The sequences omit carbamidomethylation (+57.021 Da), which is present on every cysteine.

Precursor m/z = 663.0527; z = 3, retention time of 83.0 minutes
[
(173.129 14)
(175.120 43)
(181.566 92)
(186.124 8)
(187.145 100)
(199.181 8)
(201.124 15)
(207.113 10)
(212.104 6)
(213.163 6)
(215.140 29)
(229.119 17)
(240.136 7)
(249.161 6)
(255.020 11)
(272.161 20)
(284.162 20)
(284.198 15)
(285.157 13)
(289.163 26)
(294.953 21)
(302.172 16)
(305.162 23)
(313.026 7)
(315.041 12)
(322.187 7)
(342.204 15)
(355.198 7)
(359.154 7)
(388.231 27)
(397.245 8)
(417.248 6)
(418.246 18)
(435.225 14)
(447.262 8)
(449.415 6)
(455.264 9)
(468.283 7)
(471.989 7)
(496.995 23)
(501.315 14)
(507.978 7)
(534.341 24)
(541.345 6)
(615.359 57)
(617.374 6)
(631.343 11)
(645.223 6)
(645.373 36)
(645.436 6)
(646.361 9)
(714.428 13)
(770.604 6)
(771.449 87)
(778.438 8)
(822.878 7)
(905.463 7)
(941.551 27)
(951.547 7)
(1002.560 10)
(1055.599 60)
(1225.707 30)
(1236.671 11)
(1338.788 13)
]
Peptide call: TLSLAYIK(+42.01)NK(+42.01)GVNLVNR
Match confidence: high, 90%
Other candidates: none
Modifications: acetylation on K8 and acetylation on K10; Calculated mass: 1986.1262 Da; Intensity explained: 60%; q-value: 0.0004; Source protein: Ubiquitin fusion degradation protein 4 (UFD4, P33202); Organism: Saccharomyces cerevisiae; Precursor neutral mass: 1986.136 Da
Assigned peaks: 175.120 (y1), 289.163 (y2), 388.231 (y3), 501.315 (y4), 615.359 (y5), 714.428 (y6), 771.449 (y7), 941.551 (y8), 1055.599 (y9), 1225.707 (y10), 1338.788 (y11), 215.140 (b2), 302.172 (b3), 778.438 (y13-NH3++), 284.162 (b3-H2O), 397.245 (b4-H2O), 468.283 (b5-H2O), 631.343 (b6-H2O), 187.145 (a2), 173.129 (int LS-CO), 201.124 (int LS), 213.163 (int LV), 272.161 (int SLA), 284.198 (int IK(+42.01)), 285.157 (int K(+42.01)N), 435.225 (int SLAY), 447.262 (int YIK(+42.01)), 455.264 (int K(+42.01)NK(+42.01))

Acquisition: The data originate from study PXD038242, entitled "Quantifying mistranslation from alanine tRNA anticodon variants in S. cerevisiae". The sample is from Saccharomyces cerevisiae. Sample conditions: material: cells; medium: medium lacking leucine and uracil. Digestion was done with trypsin. Fragment spectra were generated by HCD and measured on Orbitrap Eclipse.